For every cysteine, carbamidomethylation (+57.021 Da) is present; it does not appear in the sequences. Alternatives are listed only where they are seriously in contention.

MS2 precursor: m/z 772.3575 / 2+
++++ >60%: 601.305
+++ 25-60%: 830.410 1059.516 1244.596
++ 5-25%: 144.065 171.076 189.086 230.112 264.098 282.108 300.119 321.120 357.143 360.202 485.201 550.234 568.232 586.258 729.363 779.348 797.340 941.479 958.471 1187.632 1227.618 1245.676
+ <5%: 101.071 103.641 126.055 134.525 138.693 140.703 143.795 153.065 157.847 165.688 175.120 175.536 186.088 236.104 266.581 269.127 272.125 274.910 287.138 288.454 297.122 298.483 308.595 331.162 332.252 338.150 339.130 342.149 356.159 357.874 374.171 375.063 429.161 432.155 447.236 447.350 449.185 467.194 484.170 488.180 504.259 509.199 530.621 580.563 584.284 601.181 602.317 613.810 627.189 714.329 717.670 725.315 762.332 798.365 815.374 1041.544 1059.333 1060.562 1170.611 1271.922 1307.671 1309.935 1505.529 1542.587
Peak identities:
175.120	y1
360.202	y3
447.236	y4
504.259	y5
601.305	y6
729.363	y7
830.410	y8
958.471	y9
1059.516	y10
1244.596	y12
300.119	b2
357.143	b3
485.201	b4
586.258	b5
584.284	y6-NH3
613.810	y12-H2O(2+)
282.108	b2-H2O
339.130	b3-H2O
467.194	b4-H2O
568.232	b5-H2O
797.340	b7-H2O
144.065	a1
272.125	a2
186.088	internal QG
230.112	internal QT
269.127	internal GQT-H2O
287.138	internal GQT
331.162	internal TQT
101.071	imm(Q)
Suggested sequence: (+42.01)-EQGQTQTQPGSGQR
Probability correct: 0.99
PTMs: acetylation on the N-terminus
Elemental formula: C60H98N22O26
Error: -1.2 ppm
Organism: Homo sapiens
Stretches of unproven order: E1-Q2, G12-Q13

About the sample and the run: Species of origin: Homo sapiens. The digest was prepared with trypsin. Frag. method: HCD.